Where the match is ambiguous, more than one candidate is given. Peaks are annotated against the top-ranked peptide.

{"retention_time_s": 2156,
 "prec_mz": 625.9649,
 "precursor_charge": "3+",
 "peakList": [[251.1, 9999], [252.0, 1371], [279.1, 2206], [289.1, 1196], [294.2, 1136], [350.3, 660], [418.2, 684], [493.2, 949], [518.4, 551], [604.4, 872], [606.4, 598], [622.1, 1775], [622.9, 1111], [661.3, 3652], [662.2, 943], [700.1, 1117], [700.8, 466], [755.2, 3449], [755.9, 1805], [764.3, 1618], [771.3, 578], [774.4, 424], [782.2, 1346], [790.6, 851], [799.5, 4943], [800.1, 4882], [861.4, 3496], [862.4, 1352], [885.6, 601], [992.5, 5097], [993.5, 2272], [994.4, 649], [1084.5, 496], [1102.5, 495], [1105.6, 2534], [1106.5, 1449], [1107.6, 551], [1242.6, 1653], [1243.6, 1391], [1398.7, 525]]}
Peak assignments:
- 289.1: y_2 +NR
- 418.2: y_3 +E
- 604.4: y_4 +W
- 661.3: y_5 +G
- 774.4: y_6 +L
- 861.4: y_7 +S
- 992.5: y_8 +M
- 1105.6: y_9 +I
- 1242.6: y_10 +H
- 622.1: y_10²⁺
- 1398.7: y_12 +GV
- 700.1: y_12²⁺
- 764.3: y_13²⁺ +Q
- 799.5: y_14²⁺ +A
- 279.1: b_2 +DY
- 350.3: b_3 +A
- 771.3: b_7
- 1102.5: b_10 +IMS
- 790.6: y_14-H2O²⁺
- 518.4: b_5-NH3
- 1084.5: b_10-H2O
- 251.1: a_2
- 606.4: a_6
- 662.2: y_5 isotope
- 862.4: y_7 isotope
- 993.5: y_8 isotope
- 1106.5: y_9 isotope
- 1243.6: y_10 isotope
Suggested sequence: DYAQGVHIMSLGWENR
P(correct): 0.99
Molecular formula: C82H122N24O25S; Mass error: -0.3 ppm; Explained intensity: 74%; Backbone bonds with an ion: 12 of 15; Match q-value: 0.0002; Neutral mass: 1874.873 Da

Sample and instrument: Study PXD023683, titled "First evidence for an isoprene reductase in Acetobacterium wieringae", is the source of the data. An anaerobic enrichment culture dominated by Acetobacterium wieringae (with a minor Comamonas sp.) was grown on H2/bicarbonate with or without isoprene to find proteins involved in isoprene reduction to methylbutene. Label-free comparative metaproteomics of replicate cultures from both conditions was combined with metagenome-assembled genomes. Sample conditions: organism: enrichment culture (Acetobacterium wieringae and Comamonas sp.); material: cells; medium: H2/bicarbonate minimal medium; treatment: isoprene; time: 10 days. Proteolysis: trypsin. Instrument and fragmentation method: Orbitrap Fusion Lumos, HCD. Fragments were measured at unit resolution, so match them within 0.5 m/z.